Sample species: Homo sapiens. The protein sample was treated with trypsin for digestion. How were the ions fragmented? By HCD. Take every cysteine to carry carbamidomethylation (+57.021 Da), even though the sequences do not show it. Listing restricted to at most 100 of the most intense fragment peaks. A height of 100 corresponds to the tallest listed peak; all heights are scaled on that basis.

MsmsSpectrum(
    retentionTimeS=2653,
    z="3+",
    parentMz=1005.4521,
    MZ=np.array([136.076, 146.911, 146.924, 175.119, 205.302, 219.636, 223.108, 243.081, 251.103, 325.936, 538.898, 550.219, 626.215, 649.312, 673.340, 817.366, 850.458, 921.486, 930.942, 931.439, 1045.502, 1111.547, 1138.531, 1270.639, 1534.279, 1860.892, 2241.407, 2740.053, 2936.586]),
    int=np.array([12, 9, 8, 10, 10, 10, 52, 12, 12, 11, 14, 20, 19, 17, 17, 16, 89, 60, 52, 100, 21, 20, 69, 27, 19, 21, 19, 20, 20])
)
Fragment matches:
175.119,y1
850.458,y7
921.486,y8
1270.639,y10
1860.892,y15
930.942,y15^2
251.103,b2
626.215,b5
223.108,a2
136.076,imm. Y
931.439,y15^2 13C
Putative peptide: SYEDMIGEEVPSDQYYWAPLAQHER isolated at M+1
P(correct): 0.85
Could also be: other 0.15
Formula: C134H189N33O45S
Theoretical neutral mass: 3012.3236 Da
Protein's organism: Homo sapiens
Residues whose order the peaks leave open: S1-Y2, E3-M5, I6-V10, P11-Y15, Y16-W17, P19-E24